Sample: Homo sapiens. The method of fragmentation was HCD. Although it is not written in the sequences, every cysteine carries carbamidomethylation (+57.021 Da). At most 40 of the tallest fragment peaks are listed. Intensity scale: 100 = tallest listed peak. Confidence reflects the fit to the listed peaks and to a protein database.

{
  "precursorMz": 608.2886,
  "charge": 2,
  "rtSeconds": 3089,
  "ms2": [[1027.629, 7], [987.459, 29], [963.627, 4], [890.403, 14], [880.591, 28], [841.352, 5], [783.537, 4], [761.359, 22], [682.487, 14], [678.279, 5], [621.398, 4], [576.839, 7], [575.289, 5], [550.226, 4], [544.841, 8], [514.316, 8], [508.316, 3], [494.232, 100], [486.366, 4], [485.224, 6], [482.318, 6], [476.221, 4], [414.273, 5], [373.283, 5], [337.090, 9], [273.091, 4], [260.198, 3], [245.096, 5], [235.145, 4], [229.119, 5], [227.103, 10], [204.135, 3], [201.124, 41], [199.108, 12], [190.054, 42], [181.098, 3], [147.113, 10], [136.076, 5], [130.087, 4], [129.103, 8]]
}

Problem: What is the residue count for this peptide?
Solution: A total of 10 residues.

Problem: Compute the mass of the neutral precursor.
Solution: 1214.563 Da, the result of (m/z minus 1.00728) times 2.

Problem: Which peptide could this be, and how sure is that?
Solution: DLPEGEHQYK - 99%

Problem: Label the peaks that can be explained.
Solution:
y8^2 494.232
a2 201.124
y8 987.459
y6 761.359
y7 890.403
internal-PE-CO 199.108
internal-PE 227.103
y1 147.113
y1-H2O 129.103
y8-H2O^2 485.224
imm Y 136.076
b2 229.119
internal-PEGEH 550.226
y1-NH3 130.087

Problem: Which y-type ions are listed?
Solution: y1, y6, y7 and y8.

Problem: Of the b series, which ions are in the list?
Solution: b2.

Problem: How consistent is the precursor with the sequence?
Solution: Calculated m/z 608.2857 implies an error of +4.8 ppm.

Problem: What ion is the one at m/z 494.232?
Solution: The m/z 494.232 peak is y8^2, meaning the last 8 residues (PEGEHQYK), charge 2+.